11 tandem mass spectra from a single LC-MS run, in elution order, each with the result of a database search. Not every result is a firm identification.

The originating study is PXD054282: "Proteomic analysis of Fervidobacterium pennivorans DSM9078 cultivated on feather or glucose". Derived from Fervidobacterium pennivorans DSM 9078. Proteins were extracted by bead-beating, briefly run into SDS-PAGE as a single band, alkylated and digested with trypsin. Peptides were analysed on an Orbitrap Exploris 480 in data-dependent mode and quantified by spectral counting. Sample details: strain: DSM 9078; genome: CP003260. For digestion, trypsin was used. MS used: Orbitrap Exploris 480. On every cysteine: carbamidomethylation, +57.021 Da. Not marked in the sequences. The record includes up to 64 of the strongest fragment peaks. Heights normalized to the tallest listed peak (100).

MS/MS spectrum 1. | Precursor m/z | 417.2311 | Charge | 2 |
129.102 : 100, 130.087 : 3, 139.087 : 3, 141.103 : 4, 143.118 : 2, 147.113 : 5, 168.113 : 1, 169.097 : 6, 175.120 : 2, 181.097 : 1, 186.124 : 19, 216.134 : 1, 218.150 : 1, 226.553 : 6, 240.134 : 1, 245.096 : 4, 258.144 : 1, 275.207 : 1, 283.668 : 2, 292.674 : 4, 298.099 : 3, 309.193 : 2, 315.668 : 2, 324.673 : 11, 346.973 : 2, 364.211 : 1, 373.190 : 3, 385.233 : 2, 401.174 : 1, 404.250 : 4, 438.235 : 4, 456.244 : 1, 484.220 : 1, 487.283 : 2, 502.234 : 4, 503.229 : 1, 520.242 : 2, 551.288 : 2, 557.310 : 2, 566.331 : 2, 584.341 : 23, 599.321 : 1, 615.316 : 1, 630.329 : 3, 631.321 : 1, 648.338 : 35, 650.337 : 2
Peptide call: GKPM[Oxidation]KEK (0.70) / something unlisted (0.30)
Annotated peaks: 129.10 [y1-H2O], 648.34 [y5], 584.34 [y5-CH4SO], 186.12 [b2], 324.67 [y5^2], 169.10 [b2-NH3], 147.11 [y1], 404.25 [y3], 502.23 [int PM[Oxidation]KE], 292.67 [y5-CH4SO^2], 373.19 [int KPM[Oxidation]], 130.09 [y1-NH3], 630.33 [y5-H2O], 315.67 [y5-H2O^2], 385.23 [precursor-CH4SO^2], 551.29 [y4], 258.14 [y2-H2O], 168.11 [b2-H2O]

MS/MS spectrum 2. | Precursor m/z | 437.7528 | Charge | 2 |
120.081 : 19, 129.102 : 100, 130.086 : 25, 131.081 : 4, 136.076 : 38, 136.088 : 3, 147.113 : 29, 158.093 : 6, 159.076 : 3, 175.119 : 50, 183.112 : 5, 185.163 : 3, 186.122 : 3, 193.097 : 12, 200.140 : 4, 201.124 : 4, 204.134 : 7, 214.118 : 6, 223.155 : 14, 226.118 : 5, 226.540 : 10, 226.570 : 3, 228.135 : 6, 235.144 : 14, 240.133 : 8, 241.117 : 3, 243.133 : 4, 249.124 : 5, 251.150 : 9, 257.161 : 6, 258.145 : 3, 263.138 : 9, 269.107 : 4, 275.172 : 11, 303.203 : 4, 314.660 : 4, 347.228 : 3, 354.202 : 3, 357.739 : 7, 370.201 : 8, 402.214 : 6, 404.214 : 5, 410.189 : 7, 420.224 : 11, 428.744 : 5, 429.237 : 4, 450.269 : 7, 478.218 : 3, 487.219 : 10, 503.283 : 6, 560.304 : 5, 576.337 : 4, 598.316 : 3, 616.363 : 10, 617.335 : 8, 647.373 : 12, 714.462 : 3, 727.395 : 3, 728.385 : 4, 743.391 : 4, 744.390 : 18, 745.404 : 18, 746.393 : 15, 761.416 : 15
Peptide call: INATQSLK (0.85) / something unlisted (0.15)
Calculated monoisotopic mass: 873.4920 Da | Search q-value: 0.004
Annotated peaks: 129.10 [y1-H2O], 147.11 [y1], 130.09 [y1-NH3], 744.39 [y7-NH3], 761.42 [y7], 647.37 [y6], 228.14 [b2], 428.74 [precursor-H2O^2], 429.24 [precursor-NH3^2], 200.14 [a2], 576.34 [y5], 347.23 [y3]

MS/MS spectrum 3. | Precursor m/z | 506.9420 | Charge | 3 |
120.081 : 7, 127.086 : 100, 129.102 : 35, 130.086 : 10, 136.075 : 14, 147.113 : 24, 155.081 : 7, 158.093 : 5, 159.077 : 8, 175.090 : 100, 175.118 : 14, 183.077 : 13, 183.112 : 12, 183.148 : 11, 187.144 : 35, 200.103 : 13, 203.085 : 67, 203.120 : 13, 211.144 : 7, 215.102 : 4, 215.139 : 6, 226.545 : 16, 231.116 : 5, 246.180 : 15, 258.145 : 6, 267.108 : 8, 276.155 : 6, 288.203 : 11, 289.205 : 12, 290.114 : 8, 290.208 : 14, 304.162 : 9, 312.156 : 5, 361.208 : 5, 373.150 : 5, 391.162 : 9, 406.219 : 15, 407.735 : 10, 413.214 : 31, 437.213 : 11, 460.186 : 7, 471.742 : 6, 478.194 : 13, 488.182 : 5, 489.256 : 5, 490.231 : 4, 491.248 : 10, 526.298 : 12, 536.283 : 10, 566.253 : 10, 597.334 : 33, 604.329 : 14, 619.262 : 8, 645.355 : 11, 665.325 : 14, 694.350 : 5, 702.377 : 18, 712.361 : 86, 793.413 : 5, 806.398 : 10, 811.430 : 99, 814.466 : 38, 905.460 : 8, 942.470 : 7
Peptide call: TLNATIVNGDGTSKK (0.65) / something unlisted (0.35)
Annotated peaks: 129.10 [y1-H2O], 187.14 [a2], 597.33 [b6-NH3], 147.11 [y1], 806.40 [y8], 130.09 [y1-NH3], 905.46 [y9], 215.14 [b2], 312.16 [b3-NH3]
Probable co-eluting peptide: AMVDALHEK/2 at m/z 507.26, with 203.09 [b2], 276.16 [y2], 413.21 [y3], 526.30 [y4], 712.36 [y6], 811.43 [y7], 942.47 [y8]

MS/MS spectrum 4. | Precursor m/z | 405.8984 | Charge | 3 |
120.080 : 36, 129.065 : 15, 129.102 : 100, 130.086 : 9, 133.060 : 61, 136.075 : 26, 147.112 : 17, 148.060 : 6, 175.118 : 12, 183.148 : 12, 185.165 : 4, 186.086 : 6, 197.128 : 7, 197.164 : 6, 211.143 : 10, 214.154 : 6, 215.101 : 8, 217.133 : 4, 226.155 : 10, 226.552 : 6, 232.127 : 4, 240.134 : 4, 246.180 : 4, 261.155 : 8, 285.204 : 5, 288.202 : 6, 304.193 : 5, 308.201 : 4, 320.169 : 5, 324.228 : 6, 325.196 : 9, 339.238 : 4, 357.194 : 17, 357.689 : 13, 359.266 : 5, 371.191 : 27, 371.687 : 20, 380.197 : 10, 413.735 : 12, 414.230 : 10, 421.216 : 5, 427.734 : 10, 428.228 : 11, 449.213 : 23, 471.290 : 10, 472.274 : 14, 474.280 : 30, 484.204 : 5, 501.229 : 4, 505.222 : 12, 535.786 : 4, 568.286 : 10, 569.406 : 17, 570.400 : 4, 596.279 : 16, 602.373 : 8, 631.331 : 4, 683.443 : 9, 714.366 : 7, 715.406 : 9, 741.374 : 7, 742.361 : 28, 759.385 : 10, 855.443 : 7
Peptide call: KQEDLKWLR (0.90)
Calculated monoisotopic mass: 1214.6772 Da | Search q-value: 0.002
Annotated peaks: 120.08 [b2-H2O^2], 474.28 [y3], 175.12 [y1], 602.37 [y4], 288.20 [y2], 484.20 [b4-NH3], 535.79 [y8-NH3^2], 501.23 [b4], 240.13 [b2-NH3]

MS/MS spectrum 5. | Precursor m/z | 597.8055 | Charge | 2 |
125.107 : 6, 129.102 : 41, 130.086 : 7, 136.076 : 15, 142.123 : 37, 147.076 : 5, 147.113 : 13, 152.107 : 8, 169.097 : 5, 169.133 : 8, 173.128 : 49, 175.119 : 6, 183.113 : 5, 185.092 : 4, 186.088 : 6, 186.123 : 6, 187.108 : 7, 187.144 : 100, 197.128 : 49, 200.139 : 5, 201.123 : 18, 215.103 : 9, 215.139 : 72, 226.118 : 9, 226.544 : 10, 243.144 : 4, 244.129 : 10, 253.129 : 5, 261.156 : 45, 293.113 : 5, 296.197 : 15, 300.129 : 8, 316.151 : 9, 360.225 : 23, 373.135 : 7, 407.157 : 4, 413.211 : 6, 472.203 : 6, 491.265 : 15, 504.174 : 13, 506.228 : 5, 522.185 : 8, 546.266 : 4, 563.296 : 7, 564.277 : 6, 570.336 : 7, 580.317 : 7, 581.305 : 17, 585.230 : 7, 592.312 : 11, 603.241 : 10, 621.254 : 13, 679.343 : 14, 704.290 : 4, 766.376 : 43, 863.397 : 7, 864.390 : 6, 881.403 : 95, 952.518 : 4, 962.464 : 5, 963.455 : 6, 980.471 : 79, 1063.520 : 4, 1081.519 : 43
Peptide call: ITVDSSTMVNK (0.99)
Calculated monoisotopic mass: 1193.5962 Da | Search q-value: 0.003
Annotated peaks: 187.14 [a2], 881.40 [y8], 980.47 [y9], 215.14 [b2], 197.13 [b2-H2O], 173.13 [int TV-CO], 261.16 [y2], 1081.52 [y10], 766.38 [y7], 129.10 [y1-H2O], 360.23 [y3], 201.12 [int TV], 296.20 [b3-H2O], 491.27 [y4], 679.34 [y6], 147.11 [y1], 592.31 [y5], 244.13 [y2-NH3], 215.10 [int VD], 316.15 [int TVD], 187.11 [int VD-CO], 863.40 [y8-H2O], 130.09 [y1-NH3], 962.46 [y9-H2O], 183.11 [int TV-H2O], 243.14 [y2-H2O], 407.16 [int SSTM]

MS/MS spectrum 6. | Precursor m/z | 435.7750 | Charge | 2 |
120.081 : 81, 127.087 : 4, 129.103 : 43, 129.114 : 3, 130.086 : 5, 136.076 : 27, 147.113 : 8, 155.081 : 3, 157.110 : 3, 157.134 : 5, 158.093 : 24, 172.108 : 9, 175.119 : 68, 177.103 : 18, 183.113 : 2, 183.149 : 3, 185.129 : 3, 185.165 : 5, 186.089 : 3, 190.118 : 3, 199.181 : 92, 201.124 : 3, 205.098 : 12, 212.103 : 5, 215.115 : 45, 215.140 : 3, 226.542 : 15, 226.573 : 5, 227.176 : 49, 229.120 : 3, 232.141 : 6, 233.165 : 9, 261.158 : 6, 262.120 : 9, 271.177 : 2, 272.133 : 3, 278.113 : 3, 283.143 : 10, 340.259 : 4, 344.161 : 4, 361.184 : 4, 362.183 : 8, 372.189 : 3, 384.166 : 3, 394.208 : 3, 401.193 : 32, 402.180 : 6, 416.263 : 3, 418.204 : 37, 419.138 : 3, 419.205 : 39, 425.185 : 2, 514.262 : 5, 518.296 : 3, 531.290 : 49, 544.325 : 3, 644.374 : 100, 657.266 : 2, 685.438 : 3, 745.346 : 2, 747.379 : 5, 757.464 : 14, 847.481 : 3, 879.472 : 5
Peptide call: IIIIGGER (0.95)
Calculated monoisotopic mass: 869.5335 Da | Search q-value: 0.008
Annotated peaks: 644.37 [y6], 199.18 [a2], 175.12 [y1], 531.29 [y5], 227.18 [b2], 418.20 [y4], 158.09 [y1-NH3], 757.46 [y7], 514.26 [y5-NH3], 361.18 [y3], 340.26 [b3], 344.16 [y3-NH3], 129.11 [Imm-R], 157.11 [y1-H2O]

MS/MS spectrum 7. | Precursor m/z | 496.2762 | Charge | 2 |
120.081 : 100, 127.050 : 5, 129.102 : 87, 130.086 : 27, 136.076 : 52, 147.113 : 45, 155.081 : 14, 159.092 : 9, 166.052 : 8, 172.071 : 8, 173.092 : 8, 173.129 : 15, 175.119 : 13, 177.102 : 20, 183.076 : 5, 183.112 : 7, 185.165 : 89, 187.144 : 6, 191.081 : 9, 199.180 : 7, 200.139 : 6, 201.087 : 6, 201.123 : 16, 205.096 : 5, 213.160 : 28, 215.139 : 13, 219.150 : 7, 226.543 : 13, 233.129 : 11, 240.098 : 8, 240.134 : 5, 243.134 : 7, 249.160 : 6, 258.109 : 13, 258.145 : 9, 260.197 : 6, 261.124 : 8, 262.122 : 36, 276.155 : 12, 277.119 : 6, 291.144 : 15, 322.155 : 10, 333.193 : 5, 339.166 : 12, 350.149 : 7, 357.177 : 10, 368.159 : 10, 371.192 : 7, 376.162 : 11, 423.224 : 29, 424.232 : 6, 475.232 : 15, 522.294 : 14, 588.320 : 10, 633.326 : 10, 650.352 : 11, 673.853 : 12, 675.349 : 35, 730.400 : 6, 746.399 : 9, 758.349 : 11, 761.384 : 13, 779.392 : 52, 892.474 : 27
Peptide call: VLEQVFEK (0.99)
Calculated monoisotopic mass: 990.5386 Da | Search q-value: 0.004
Annotated peaks: 120.08 [Imm-F], 185.17 [a2], 129.10 [y1-H2O], 779.39 [y6], 147.11 [y1], 423.22 [y3], 213.16 [b2], 130.09 [y1-NH3], 892.47 [y7], 522.29 [y4], 215.14 [int LE-CO], 761.38 [y6-H2O], 258.11 [int EQ], 276.16 [y2], 339.17 [int EQV-H2O], 650.35 [y5], 357.18 [int EQV], 633.33 [y5-NH3], 258.15 [y2-H2O], 240.10 [int EQ-H2O], 371.19 [int LEQ], 243.13 [int LE], 277.12 [int FE]

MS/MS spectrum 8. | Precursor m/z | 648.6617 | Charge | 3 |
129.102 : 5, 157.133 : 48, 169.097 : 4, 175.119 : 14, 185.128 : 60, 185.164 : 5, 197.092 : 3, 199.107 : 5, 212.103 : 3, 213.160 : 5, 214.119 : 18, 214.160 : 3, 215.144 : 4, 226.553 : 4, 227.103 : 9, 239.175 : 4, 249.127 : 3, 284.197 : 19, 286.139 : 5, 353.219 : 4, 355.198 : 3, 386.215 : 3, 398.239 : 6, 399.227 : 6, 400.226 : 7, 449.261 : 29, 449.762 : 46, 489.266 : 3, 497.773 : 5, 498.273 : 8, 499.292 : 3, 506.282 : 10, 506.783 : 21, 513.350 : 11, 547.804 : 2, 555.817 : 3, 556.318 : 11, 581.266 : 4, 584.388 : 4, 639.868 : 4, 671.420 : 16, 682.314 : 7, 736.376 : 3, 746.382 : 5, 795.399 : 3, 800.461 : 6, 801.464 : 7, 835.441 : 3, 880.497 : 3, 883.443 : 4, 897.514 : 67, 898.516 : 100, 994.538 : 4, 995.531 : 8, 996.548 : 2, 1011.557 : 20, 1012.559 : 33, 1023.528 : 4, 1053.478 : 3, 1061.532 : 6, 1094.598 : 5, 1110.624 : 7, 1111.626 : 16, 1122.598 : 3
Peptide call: REDVVFHPEVGNYNIR (0.50) / something unlisted (0.50)
Annotated peaks: 175.12 [y1], 1061.53 [y9], 746.38 [b6], 883.44 [b7], 835.44 [y7], 736.38 [y6]
Probable co-eluting peptide: ELEEITGAYDR/2 at m/z 648.31, with 581.27 [y5], 682.31 [y6], 795.40 [y7], 1053.48 [y9]

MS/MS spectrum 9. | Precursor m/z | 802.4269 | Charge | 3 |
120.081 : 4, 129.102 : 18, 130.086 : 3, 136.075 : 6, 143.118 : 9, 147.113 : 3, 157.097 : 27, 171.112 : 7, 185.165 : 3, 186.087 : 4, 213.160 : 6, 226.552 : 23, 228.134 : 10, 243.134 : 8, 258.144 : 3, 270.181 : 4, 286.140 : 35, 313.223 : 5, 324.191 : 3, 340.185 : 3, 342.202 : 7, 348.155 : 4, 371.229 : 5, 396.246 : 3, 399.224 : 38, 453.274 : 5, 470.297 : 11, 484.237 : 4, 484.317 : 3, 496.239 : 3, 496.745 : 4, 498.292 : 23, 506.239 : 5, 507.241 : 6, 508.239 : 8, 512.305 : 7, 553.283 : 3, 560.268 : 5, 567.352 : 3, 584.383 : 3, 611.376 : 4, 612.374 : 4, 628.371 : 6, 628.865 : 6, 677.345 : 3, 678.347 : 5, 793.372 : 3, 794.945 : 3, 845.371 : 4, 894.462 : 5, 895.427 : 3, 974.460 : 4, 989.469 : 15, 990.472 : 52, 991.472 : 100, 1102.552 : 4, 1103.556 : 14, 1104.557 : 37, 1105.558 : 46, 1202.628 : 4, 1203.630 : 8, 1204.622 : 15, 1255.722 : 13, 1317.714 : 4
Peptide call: GLGLYNAEFGQPTGEVKEGIVVK (0.55) / something unlisted (0.45)
Annotated peaks: 129.10 [y1-H2O], 1255.72 [y12], 228.13 [b3], 143.12 [a2], 171.11 [b2], 136.08 [Imm-Y], 628.37 [y12^2], 120.08 [Imm-F], 147.11 [y1], 130.09 [y1-NH3]

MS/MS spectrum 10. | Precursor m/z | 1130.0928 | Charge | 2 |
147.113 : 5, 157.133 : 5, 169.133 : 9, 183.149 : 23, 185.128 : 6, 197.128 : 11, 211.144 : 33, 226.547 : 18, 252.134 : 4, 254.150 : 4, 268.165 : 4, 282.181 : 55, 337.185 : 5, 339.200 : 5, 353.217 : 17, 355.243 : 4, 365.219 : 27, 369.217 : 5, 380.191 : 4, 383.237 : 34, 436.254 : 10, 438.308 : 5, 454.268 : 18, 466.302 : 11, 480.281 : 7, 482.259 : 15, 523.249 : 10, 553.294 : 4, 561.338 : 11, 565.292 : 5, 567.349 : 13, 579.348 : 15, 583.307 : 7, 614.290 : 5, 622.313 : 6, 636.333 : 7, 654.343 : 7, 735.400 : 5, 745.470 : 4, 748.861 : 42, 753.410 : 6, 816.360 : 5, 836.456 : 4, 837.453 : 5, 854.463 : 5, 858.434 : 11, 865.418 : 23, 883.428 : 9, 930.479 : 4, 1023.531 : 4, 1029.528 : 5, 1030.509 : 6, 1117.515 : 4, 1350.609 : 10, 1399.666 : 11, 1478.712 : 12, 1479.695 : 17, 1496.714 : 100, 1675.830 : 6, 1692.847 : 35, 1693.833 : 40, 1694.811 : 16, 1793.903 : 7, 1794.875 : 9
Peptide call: none found

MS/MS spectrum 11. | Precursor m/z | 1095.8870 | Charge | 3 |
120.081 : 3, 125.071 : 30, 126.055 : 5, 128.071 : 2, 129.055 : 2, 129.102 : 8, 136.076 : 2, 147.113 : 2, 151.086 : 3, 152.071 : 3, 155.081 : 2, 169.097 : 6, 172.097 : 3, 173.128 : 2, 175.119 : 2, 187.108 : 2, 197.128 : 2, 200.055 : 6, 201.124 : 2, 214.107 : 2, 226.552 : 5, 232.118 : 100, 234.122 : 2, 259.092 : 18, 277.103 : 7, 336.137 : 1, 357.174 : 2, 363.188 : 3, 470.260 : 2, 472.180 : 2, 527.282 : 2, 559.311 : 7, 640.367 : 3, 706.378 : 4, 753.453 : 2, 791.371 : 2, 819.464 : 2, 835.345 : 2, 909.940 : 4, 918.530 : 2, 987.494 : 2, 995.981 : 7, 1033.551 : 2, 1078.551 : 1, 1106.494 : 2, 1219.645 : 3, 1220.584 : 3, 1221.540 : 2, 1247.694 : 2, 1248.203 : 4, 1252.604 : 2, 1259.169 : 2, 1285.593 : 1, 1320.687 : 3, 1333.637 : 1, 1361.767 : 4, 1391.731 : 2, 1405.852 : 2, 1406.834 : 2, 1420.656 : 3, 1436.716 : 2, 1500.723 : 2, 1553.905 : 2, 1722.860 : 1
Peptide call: IKEICELVQGPVSAEVISLNWEGMVEEAR (0.85) / something unlisted (0.15)
Calculated monoisotopic mass: 3284.6421 Da | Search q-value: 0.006
Annotated peaks: 1420.66 [y12], 791.37 [y7], 175.12 [y1], 1106.49 [y9]